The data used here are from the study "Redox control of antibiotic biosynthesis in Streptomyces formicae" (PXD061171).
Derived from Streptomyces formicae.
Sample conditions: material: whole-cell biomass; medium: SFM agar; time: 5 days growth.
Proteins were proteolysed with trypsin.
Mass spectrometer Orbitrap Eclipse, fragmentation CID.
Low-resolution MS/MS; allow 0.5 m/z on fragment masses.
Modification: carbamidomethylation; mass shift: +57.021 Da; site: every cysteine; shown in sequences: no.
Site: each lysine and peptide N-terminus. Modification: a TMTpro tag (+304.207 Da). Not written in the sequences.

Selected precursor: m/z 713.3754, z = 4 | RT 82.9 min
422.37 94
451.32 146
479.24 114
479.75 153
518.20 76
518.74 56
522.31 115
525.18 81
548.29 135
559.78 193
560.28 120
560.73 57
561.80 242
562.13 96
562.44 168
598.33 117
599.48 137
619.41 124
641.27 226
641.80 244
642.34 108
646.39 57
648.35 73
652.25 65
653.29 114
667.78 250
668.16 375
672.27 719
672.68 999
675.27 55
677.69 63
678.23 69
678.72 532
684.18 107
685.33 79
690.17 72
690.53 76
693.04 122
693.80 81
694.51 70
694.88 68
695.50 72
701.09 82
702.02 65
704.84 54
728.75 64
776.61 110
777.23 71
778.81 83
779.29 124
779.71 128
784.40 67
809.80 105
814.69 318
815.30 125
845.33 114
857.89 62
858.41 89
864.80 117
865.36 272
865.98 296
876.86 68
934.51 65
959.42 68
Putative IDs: {"AVAECVTTYQEATPQLADKF": 0.65}
Observed mass: 2849.472 Da
Interpreted peaks:
422.37 94 n/a
451.32 146 n/a
479.24 114 n/a
479.75 153 n/a
518.20 76 n/a
518.74 56 n/a
522.31 115 n/a
525.18 81 n/a
548.29 135 n/a
559.78 193 n/a
560.28 120 n/a
560.73 57 n/a
561.80 242 n/a
562.13 96 n/a
562.44 168 n/a
598.33 117 y2
599.48 137 n/a
619.41 124 n/a
641.27 226 n/a
641.80 244 n/a
642.34 108 n/a
646.39 57 n/a
648.35 73 n/a
652.25 65 n/a
653.29 114 n/a
667.78 250 n/a
668.16 375 n/a
672.27 719 n/a
672.68 999 n/a
675.27 55 b4
677.69 63 n/a
678.23 69 n/a
678.72 532 n/a
684.18 107 n/a
685.33 79 n/a
690.17 72 n/a
690.53 76 n/a
693.04 122 n/a
693.80 81 n/a
694.51 70 n/a
694.88 68 n/a
695.50 72 y3-H2O
701.09 82 n/a
702.02 65 n/a
704.84 54 n/a
728.75 64 n/a
776.61 110 y11++
777.23 71 n/a
778.81 83 b11++
779.29 124 n/a
779.71 128 n/a
784.40 67 y4
809.80 105 n/a
814.69 318 b12++
815.30 125 n/a
845.33 114 n/a
857.89 62 y12++
858.41 89 n/a
864.80 117 n/a
865.36 272 n/a
865.98 296 n/a
876.86 68 n/a
934.51 65 b6
959.42 68 n/a